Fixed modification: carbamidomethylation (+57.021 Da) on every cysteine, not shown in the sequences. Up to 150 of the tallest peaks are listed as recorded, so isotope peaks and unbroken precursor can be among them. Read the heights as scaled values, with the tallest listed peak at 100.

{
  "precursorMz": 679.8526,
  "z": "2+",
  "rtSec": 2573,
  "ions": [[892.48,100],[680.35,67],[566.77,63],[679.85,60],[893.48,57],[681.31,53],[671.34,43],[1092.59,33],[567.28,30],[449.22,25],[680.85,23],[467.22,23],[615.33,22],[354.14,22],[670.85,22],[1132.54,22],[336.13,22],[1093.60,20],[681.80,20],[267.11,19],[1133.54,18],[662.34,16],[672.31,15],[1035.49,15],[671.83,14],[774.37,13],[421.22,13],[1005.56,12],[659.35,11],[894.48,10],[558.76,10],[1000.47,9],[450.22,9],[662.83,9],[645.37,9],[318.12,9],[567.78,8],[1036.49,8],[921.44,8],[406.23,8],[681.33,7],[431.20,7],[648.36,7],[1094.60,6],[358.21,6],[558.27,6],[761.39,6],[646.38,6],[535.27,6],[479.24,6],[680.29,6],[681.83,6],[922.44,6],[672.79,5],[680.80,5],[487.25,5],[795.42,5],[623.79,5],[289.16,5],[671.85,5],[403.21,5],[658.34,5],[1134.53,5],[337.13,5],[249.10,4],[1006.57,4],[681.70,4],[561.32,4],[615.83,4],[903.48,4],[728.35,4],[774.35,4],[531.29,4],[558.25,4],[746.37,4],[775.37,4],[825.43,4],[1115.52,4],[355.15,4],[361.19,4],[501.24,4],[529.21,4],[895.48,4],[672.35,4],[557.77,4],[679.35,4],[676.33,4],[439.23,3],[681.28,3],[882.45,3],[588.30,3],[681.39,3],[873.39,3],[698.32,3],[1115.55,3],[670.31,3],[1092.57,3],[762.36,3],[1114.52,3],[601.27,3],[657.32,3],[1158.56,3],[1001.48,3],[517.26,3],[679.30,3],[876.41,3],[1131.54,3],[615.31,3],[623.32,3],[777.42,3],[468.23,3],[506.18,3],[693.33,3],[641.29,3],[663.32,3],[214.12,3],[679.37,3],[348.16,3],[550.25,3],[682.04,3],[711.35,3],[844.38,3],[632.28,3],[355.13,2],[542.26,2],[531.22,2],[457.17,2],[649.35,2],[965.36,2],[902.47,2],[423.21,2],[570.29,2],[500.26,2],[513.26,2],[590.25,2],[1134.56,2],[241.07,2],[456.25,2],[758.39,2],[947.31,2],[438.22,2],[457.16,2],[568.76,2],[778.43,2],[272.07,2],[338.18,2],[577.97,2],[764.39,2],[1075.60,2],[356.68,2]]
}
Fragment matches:
- 249.10: b2-H2O
- 267.11: b2
- 336.13: b3-H2O
- 337.13: b3-H2O isotope
- 338.18: int(HSI)
- 354.14: b3
- 355.15: b3 isotope
- 358.21: int(IPF)
- 406.23: y4
- 439.23: a4
- 449.22: b4-H2O
- 450.22: b4-H2O isotope
- 467.22: b4
- 468.23: b4 isotope
- 487.25: int(PFLE)
- 517.26: y5-H2O
- 535.27: y5
- 588.30: int(PFLET)
- 615.33: y11++
- 615.83: y11++ isotope
- 648.36: y6
- 670.85: prec-H2O++
- 671.34: prec-NH3++
- 679.85: prec++
- 680.35: prec++ isotope
- 680.85: prec++ 2nd isotope
- 693.33: b6-H2O
- 711.35: b6
- 777.42: y7-H2O
- 778.43: y7-H2O isotope
- 795.42: y7
- 892.48: y8
- 893.48: y8 isotope
- 894.48: y8 2nd isotope
- 895.48: y8 3rd isotope
- 1005.56: y9
- 1006.57: y9 isotope
- 1092.59: y10
- 1093.60: y10 isotope
- 1094.60: y10 2nd isotope
Top hit: EHSIPFLETSAK (0.99)
Chemical formula: C61H95N15O20; Bonds covered: 8 of 11; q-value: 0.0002; Order not shown by the fragments: T9-K12

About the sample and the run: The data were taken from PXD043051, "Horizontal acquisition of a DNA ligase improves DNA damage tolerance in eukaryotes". The analysed material came from Adineta vaga. Protease used: trypsin. The instrument was timsTOF Pro.